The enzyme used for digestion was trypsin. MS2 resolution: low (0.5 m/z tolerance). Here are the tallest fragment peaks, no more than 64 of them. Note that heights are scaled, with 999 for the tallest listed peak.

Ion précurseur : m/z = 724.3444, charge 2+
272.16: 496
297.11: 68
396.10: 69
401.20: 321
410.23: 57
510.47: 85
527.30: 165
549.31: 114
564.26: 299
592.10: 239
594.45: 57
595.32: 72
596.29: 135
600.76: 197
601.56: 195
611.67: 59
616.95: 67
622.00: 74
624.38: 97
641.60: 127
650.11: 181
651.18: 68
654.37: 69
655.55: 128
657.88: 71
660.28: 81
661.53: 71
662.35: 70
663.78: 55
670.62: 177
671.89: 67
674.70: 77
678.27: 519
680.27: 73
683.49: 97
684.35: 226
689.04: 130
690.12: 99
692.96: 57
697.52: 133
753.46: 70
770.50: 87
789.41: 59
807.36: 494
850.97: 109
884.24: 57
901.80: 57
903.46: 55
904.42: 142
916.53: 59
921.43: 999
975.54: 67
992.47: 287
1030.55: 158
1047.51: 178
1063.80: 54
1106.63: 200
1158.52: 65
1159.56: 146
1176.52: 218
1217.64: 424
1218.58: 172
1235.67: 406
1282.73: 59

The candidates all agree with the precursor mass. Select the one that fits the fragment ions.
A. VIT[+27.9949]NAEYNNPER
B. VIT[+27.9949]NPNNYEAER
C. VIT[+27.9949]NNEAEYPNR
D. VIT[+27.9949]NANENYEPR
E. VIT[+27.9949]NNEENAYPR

It's D: VIT[+27.9949]NANENYEPR. Matches (b and y ions) = 8 for A, 4 for B, 8 for C, 16 for D and 6 for E.

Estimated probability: 90%
Annotated peaks: 272.16 y2, 401.20 y3, 527.30 b5, 564.26 y4, 624.38 b6-NH3, 660.28 y5-H2O, 678.27 y5, 753.46 b7-NH3, 770.50 b7, 789.41 y6-H2O, 807.36 y6, 903.46 y7-H2O, 904.42 y7-NH3, 921.43 y7, 975.54 y8-NH3, 992.47 y8, 1030.55 b9-NH3, 1047.51 b9, 1106.63 y9, 1158.52 b10-H2O, 1159.56 b10-NH3, 1176.52 b10, 1235.67 y10